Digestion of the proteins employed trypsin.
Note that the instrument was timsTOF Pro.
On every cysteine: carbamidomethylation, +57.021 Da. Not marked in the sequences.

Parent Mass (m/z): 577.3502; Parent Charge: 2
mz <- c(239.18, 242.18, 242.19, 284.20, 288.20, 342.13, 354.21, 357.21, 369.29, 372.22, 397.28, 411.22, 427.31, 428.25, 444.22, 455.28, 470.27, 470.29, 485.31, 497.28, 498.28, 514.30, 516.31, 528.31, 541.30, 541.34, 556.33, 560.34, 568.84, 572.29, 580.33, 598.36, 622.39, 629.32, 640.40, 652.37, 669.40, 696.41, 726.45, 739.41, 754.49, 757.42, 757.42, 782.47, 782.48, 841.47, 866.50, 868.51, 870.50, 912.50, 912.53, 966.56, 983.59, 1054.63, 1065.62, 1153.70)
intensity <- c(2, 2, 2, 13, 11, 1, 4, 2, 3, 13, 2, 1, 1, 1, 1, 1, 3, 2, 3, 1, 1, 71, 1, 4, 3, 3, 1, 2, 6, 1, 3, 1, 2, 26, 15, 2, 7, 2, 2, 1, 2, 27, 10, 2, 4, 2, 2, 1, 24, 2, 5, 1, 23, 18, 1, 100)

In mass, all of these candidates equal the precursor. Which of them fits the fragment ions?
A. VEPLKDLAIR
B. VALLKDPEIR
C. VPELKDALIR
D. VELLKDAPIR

The answer is B. b and y ions matched in the spectrum: 3 for A, 11 for B, 3 for C and 4 for D.

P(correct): 99%
Assignments: {"288.20": "y2 +IR", "514.30": "y4 +PE", "629.32": "y5 +D", "757.42": "y6 +K", "870.50": "y7 +L", "983.59": "y8 +L", "1054.63": "y9 +A", "284.20": "b3 +VAL", "397.28": "b4 +L", "640.40": "b6 +KD", "866.50": "b8 +PE", "497.28": "y4-17", "739.41": "y6-18", "966.56": "y8-17", "622.39": "b6-18", "369.29": "a4", "568.84": "precursor-17^2", "1153.70": "precursor", "342.13": "internal DPE", "357.21": "internal LKD"}
Apparently also in the isolation window: KLADGLALPAGK [z=2] - y4 372.22, b4 428.25, y5 485.31, b6 598.36, b7 669.40, y8 726.45, b8 782.47, y9 841.47